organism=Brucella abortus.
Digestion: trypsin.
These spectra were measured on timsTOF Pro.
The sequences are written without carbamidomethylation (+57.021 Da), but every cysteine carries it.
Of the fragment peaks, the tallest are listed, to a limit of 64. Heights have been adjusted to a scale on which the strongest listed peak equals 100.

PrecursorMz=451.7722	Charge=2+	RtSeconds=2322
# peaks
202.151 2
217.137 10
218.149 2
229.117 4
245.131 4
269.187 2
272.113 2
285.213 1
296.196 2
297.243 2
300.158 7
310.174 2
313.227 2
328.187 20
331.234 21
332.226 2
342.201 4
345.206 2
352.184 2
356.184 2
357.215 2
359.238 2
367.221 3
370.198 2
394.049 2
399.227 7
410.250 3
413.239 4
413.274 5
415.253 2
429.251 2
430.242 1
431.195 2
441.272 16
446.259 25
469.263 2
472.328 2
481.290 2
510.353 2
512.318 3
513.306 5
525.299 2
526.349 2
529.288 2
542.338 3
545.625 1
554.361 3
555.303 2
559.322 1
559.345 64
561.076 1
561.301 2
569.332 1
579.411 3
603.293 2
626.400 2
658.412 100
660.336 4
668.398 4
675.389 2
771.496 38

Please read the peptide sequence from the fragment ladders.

With a charge of 2+, the precursor at m/z 451.7722 amounts to 901.530 Da as a neutral molecule.

The y series goes from the C-terminus, and its starting value is water plus a proton (19.018):
y2 218.149: +199.131 = maybe A + K; order not shown
y3 331.234: +113.085 = L/I
y4 446.259: +115.025 = D
y5 559.345: +113.086 = L/I
y6 658.412: +99.067 = V
y7 771.496: +113.084 = L/I
MH+ - last y ion: 131.04 = M

Together the steps give MLVLDL<gap 199.131>, with each open stretch written as its mass. Read L as L or I.

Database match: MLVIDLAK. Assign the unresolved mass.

- AK: calculated 199.132, observed 199.131
The whole peptide comes to 901.531 Da, against 901.530 measured.

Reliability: 99%
Assignments: [(217.137, "a2"), (218.149, "y2"), (229.117, "int. ID"), (245.131, "b2"), (328.187, "int. VID"), (331.234, "y3"), (342.201, "int. IDL"), (413.239, "int. IDLA"), (441.272, "int. LVID"), (446.259, "y4"), (559.345, "y5"), (658.412, "y6"), (771.496, "y7")]